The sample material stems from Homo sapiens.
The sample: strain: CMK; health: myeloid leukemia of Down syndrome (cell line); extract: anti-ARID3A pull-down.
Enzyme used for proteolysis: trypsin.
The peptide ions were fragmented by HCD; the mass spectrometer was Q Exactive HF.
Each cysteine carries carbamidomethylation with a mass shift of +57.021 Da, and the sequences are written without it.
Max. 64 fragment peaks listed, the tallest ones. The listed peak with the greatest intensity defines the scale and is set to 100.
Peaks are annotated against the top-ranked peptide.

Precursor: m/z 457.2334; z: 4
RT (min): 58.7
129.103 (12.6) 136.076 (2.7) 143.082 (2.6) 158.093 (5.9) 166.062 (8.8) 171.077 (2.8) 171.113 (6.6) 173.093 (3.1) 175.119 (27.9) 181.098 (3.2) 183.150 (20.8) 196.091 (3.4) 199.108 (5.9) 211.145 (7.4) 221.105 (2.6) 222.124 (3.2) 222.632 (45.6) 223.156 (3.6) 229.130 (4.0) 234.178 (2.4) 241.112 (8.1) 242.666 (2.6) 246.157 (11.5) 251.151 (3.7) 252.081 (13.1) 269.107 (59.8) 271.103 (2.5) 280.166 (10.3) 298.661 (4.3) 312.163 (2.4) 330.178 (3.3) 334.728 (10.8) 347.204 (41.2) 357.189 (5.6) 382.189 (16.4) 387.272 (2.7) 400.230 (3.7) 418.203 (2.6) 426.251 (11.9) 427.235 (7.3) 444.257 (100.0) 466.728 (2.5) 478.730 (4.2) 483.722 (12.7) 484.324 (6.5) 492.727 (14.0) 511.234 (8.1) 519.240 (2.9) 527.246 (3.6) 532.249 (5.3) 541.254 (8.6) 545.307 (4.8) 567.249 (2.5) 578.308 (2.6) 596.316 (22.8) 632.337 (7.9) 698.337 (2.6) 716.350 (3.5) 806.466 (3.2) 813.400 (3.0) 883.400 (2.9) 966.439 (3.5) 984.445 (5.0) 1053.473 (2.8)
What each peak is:
| m/z | ion |
|---|---|
| 175.12 | y1 +R |
| 246.16 | y2 +A |
| 347.20 | y3 +T |
| 444.26 | y4 +P |
| 222.63 | y4 2+ |
| 545.31 | y5 +T |
| 632.34 | y6 +S |
| 269.11 | b2 +MH |
| 382.19 | b3 +I |
| 511.23 | b4 +E |
| 883.40 | b7 +KDE |
| 984.45 | b8 +T |
| 492.73 | b8 2+ |
| 541.25 | b9 2+ +P |
| 158.09 | y1-NH3 |
| 229.13 | y2-NH3 |
| 330.18 | y3-NH3 |
| 426.25 | y4-H2O |
| 427.24 | y4-NH3 |
| 966.44 | b8-H2O |
| 483.72 | b8-H2O 2+ |
| 532.25 | b9-H2O 2+ |
| 241.11 | a2 |
| 171.11 | int(TP-CO) |
| 173.09 | int(TA) |
| 181.10 | int(TP-H2O) |
| 183.15 | int(PL-CO) |
| 199.11 | int(TP) |
| 211.15 | int(PL) |
| 223.16 | int(HI-CO) |
| 251.15 | int(HI) |
Candidate: MHIEKDETPLSTPTAR (0.99)
PTMs: none
Formula: C77H128N22O27S
Error: +0.3 ppm
Protein: Dachshund homolog 1 (DACH1, Q9UI36)
Protein positions: 571-586
Neutral mass: 1824.904 Da
Residues the ladder does not order: M1-H2, K5-E7